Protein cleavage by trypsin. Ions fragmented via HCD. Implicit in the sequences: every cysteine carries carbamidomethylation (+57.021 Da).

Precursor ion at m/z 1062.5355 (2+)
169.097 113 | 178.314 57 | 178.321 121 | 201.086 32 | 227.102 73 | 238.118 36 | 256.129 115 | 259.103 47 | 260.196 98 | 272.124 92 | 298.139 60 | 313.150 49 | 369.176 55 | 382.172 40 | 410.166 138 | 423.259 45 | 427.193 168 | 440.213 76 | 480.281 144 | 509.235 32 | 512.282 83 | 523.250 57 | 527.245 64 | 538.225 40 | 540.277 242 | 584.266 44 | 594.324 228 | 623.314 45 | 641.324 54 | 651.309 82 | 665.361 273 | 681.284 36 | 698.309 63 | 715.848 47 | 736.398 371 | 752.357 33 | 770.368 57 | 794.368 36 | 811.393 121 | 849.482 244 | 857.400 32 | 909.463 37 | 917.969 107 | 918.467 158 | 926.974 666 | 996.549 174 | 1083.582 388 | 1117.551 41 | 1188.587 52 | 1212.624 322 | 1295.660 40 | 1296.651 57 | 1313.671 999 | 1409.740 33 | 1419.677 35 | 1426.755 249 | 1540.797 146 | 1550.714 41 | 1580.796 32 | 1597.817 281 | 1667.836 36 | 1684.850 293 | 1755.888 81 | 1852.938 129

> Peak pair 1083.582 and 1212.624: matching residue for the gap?
With a residue mass of 129.043, glutamate (E) matches the gap of 129.042.

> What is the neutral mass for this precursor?
In daltons, 2123.056, from (m/z − 1.00728) × 2.

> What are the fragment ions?
169.10 -> int PA; 201.09 -> int AE; 227.10 -> int EP; 238.12 -> int PAS-18; 256.13 -> int PAS; 259.10 -> int SGN; 260.20 -> y2; 272.12 -> b3; 298.14 -> int AEP; 313.15 -> int PASG; 369.18 -> b4; 423.26 -> y3; 427.19 -> int PASGN; 440.21 -> b5; 480.28 -> y4; 509.24 -> b6-18; 527.25 -> b6; 540.28 -> int PASGNI; 584.27 -> b7; 594.32 -> y5; 665.36 -> y6; 681.28 -> b8-17; 698.31 -> b8; 736.40 -> y7; 794.37 -> b9-17; 811.39 -> b9; 849.48 -> y8; 917.97 -> y18-18^2+; 918.47 -> y18-17^2+; 926.97 -> y18^2+; 996.55 -> y9; 1083.58 -> y10; 1212.62 -> y11; 1295.66 -> y12-18; 1296.65 -> y12-17; 1313.67 -> y12; 1409.74 -> y13-17; 1426.76 -> y13; 1540.80 -> y14; 1580.80 -> y15-17; 1597.82 -> y15; 1667.84 -> y16-17; 1684.85 -> y16; 1755.89 -> y17; 1852.94 -> y18

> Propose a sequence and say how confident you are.
1. AAEPASGNITESFLAANGYLK (prob. 0.99)

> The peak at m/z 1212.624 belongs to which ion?
The signal at m/z 1212.624 is annotated y11: the last 11 residues (ESFLAANGYLK), charge 1+.

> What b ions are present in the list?
b3, b4, b5, b6, b7, b8 and b9.

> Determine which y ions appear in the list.
y2, y3, y4, y5, y6, y7, y8, y9, y10, y11, y12, y13, y14, y15, y16, y17 and y18.

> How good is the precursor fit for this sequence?
The error is +1.4 ppm relative to the theoretical m/z of 1062.5340.